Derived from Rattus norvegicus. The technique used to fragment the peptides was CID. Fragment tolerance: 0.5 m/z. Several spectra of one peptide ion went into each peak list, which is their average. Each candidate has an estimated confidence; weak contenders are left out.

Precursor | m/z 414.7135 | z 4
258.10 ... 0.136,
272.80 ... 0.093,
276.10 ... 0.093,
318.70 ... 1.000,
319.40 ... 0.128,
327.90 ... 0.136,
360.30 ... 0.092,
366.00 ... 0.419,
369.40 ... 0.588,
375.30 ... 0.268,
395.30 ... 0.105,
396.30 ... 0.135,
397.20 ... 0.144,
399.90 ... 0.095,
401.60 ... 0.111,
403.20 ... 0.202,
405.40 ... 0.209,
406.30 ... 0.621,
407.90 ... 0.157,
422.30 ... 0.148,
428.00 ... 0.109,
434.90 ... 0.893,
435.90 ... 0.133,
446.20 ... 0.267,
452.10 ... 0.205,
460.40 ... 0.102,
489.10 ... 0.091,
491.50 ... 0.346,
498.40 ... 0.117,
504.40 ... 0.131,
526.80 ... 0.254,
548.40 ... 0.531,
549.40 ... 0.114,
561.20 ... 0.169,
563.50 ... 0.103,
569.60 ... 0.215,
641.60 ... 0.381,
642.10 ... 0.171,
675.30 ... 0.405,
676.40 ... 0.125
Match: RKEGEHMINWVEK
Confidence in the match: confident, 99%
PTMs: none | Monoisotopic mass: 1654.8250 Da | Share of listed intensity explained: 47% | Source protein: ATP synthase peripheral stalk subunit b, mitochondrial (Atp5pb, P19511) | Protein positions: 209-221 | Species: Rattus norvegicus
Ion assignments:
258.10 ... 0.136 [y2-H2O],
272.80 ... 0.093 [unknown],
276.10 ... 0.093 [y2],
318.70 ... 1.000 [unknown],
319.40 ... 0.128 [unknown],
327.90 ... 0.136 [unknown],
360.30 ... 0.092 [unknown],
366.00 ... 0.419 [b9^3],
369.40 ... 0.588 [b6^2],
375.30 ... 0.268 [y3],
395.30 ... 0.105 [unknown],
396.30 ... 0.135 [unknown],
397.20 ... 0.144 [b3-NH3],
399.90 ... 0.095 [unknown],
401.60 ... 0.111 [unknown],
403.20 ... 0.202 [unknown],
405.40 ... 0.209 [unknown],
406.30 ... 0.621 [unknown],
407.90 ... 0.157 [unknown],
422.30 ... 0.148 [unknown],
428.00 ... 0.109 [unknown],
434.90 ... 0.893 [b7^2],
435.90 ... 0.133 [unknown],
446.20 ... 0.267 [unknown],
452.10 ... 0.205 [unknown],
460.40 ... 0.102 [y7^2],
489.10 ... 0.091 [unknown],
491.50 ... 0.346 [b8^2],
498.40 ... 0.117 [unknown],
504.40 ... 0.131 [unknown],
526.80 ... 0.254 [unknown],
548.40 ... 0.531 [b9^2],
549.40 ... 0.114 [unknown],
561.20 ... 0.169 [y4],
563.50 ... 0.103 [unknown],
569.60 ... 0.215 [unknown],
641.60 ... 0.381 [b10^2],
642.10 ... 0.171 [unknown],
675.30 ... 0.405 [y5],
676.40 ... 0.125 [y5 M+1]